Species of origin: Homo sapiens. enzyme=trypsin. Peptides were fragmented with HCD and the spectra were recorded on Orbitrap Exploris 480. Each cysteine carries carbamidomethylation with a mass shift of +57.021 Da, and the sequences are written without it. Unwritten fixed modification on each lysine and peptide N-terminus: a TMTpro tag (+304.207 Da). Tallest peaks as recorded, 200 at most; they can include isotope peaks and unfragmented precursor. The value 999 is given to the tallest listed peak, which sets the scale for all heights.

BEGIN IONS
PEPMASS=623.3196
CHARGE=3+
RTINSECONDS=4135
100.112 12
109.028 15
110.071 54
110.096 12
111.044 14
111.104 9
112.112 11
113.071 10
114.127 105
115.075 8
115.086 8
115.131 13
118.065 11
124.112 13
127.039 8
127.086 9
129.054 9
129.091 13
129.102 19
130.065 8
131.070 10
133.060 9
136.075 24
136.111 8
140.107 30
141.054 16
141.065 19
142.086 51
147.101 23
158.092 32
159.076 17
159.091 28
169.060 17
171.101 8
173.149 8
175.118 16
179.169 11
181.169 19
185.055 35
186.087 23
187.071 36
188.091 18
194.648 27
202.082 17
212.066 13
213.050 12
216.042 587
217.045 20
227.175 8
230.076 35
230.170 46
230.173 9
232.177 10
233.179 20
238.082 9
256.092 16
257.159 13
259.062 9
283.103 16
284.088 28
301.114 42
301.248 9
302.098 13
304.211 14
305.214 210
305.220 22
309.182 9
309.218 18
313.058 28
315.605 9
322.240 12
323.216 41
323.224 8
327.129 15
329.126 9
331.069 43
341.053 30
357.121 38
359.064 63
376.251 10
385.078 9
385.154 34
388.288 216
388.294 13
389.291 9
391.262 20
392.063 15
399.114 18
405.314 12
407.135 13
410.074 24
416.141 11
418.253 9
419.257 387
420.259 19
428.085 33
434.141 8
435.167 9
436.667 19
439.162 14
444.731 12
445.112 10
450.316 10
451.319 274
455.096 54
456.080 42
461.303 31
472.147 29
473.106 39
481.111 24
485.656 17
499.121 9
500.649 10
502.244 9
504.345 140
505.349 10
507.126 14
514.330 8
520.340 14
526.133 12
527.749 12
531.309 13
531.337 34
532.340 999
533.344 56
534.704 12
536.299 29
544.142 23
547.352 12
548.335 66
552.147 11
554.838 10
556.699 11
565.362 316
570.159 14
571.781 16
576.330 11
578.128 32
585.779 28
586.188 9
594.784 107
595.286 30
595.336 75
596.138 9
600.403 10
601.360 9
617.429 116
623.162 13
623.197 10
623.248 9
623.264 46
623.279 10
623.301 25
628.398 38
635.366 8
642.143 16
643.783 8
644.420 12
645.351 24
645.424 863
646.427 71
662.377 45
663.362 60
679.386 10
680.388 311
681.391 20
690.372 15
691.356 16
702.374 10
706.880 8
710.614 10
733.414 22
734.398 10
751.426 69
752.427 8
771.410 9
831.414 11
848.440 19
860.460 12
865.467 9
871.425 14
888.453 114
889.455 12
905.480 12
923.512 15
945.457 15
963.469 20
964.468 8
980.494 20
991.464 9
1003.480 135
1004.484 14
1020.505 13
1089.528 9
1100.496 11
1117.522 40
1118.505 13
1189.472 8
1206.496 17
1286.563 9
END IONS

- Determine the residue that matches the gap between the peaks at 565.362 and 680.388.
  The peaks are 115.026 apart, matching aspartate (D) with residue mass 115.027.

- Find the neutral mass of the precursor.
  Take the m/z, subtract 1.00728, multiply what remains by 3, and you get 1866.937 Da.

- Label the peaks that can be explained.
  * 451.319 = y(1) +K
* 565.362 = y(2) +N
* 680.388 = y(3) +D
* 751.426 = y(4) +A
* 865.467 = y(5) +N
* 980.494 = y(6) +D
* 419.257 = b(1) +N
* 532.340 = b(2) +L
* 645.424 = b(3) +I
* 888.453 = b(4) +Y[+79.9663]
* 1003.480 = b(5) +D
* 1117.522 = b(6) +N
* 547.352 = y(2)-18
* 548.335 = y(2)-17
* 662.377 = y(3)-18
* 663.362 = y(3)-17
* 733.414 = y(4)-18
* 734.398 = y(4)-17
* 848.440 = y(5)-17
* 963.469 = y(6)-17
* 1206.496 = y(7)-17
* 514.330 = b(2)-18
* 628.398 = b(3)-17
* 871.425 = b(4)-17
* 1100.496 = b(6)-17
* 1286.563 = b(8)-17
* 391.262 = a(1)
* 504.345 = a(2)
* 617.429 = a(3)
* 860.460 = a(4)
* 1089.528 = a(6)
* 158.092 = int(NA-28)
* 159.076 = int(AD-28)
* 186.087 = int(NA)
* 187.071 = int(AD)
* 202.082 = int(DN-28)
* 227.175 = int(LI)
* 230.076 = int(DN)
* 301.114 = int(DNA)
* 329.126 = int(IY[+79.9663]-28)
* 331.069 = int(Y[+79.9663]D-28)
* 357.121 = int(IY[+79.9663])
* 359.064 = int(Y[+79.9663]D)
* 416.141 = int(DNAD)
* 472.147 = int(IY[+79.9663]D)
* 473.106 = int(Y[+79.9663]DN)
* 544.142 = int(Y[+79.9663]DNA)
* 586.188 = int(IY[+79.9663]DN)
* 136.075 = imm(Y)
* 216.042 = imm(Y(ph))
* 305.214 = cleaved tag
* 217.045 = imm(Y(ph))+i
* 420.259 = b(1)+i
* 505.349 = a(2)+i
* 533.344 = b(2)+i
* 646.427 = b(3)+i
* 681.391 = y(3)+i
* 752.427 = y(4)+i
* 889.455 = b(4)+i
* 964.468 = y(6)-17+i
* 1004.484 = b(5)+i

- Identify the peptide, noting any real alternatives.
  NLIY[+79.9663]DNADNK - 0.99